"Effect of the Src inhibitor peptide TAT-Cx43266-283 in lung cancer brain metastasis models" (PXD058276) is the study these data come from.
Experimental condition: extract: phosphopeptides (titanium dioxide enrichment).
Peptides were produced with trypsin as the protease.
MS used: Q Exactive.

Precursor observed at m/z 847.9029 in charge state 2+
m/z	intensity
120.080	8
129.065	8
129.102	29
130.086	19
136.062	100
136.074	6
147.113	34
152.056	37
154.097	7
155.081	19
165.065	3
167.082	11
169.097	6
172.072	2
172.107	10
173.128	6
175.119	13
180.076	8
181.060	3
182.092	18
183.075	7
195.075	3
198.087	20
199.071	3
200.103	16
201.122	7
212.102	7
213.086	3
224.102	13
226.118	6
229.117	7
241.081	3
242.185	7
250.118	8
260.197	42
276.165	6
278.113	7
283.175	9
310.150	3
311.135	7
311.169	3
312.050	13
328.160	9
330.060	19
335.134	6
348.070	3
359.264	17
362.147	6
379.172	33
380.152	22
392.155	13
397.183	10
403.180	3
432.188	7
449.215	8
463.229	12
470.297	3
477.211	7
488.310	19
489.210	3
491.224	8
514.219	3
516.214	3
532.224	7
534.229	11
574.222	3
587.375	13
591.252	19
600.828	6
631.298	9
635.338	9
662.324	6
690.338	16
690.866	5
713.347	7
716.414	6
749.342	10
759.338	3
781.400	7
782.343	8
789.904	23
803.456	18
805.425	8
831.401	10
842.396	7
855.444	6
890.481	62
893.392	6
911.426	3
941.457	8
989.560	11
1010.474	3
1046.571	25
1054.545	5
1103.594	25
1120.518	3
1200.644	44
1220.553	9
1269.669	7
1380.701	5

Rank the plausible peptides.
QAQS(+79.97)PGGVSSEVEVLK (near certain)

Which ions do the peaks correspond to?
- 129.102: y1-H2O
- 130.086: y1-NH3
- 147.113: y1
- 172.107: a2
- 182.092: b2-H2O
- 183.075: b2-NH3
- 200.103: b2
- 212.102: int(PGG)
- 242.185: y2-H2O
- 260.197: y2
- 310.150: b3-H2O
- 311.135: b3-NH3
- 311.169: int(PGGV)
- 328.160: b3
- 359.264: y3
- 397.183: b4-H3PO4
- 403.180: int(VSSE)
- 470.297: y4-H2O
- 488.310: y4
- 587.375: y5
- 600.828: y12²⁺
- 635.338: y13-H3PO4²⁺
- 716.414: y6
- 803.456: y7
- 890.481: y8
- 1046.571: y10
- 1103.594: y11
- 1200.644: y12
- 1269.669: y13-H3PO4

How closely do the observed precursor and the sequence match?
Calculation gives m/z 847.9035, hence an error of -0.7 ppm.

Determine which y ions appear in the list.
y1, y2, y3, y4, y5, y6, y7, y8, y10, y11 and y12.